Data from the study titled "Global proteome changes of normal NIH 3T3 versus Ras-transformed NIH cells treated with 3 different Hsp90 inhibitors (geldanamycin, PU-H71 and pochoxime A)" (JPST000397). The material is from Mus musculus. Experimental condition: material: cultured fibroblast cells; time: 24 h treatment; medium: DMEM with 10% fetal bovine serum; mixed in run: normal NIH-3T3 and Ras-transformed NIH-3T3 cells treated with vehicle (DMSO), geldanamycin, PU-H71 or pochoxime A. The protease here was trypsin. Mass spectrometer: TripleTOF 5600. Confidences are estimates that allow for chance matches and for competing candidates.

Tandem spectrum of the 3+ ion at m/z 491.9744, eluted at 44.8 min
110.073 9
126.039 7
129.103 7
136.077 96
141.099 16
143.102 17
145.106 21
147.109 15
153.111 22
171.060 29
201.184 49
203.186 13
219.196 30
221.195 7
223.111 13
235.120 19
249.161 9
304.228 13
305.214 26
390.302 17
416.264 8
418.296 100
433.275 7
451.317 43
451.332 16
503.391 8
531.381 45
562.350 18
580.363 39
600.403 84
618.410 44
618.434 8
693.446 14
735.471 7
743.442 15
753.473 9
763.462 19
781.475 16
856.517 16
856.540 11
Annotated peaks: 451.317 is y1 +K[iTRAQ8plex], 580.363 is y2 +E, 693.446 is y3 +L, 856.517 is y4 +Y, 418.296 is b1 +[iTRAQ8plex]-L, 531.381 is b2 +L, 618.410 is b3 +S, 781.475 is b4 +Y, 562.350 is y2-H2O, 600.403 is b3-H2O, 763.462 is b4-H2O, 390.302 is a1, 503.391 is a2, 136.077 is imm(Y), 305.214 is whole tag
Rank 1: [iTRAQ8plex]-LLSYLEK[iTRAQ8plex]
Certainty: moderate, 80%
Close rivals: [iTRAQ8plex]-LISYLEK[iTRAQ8plex], very low, 10%; [iTRAQ8plex]-ILSYLEK[iTRAQ8plex], very low, 10%
I/L variants: identical fragment masses.
Precursor neutral mass: 1472.901 Da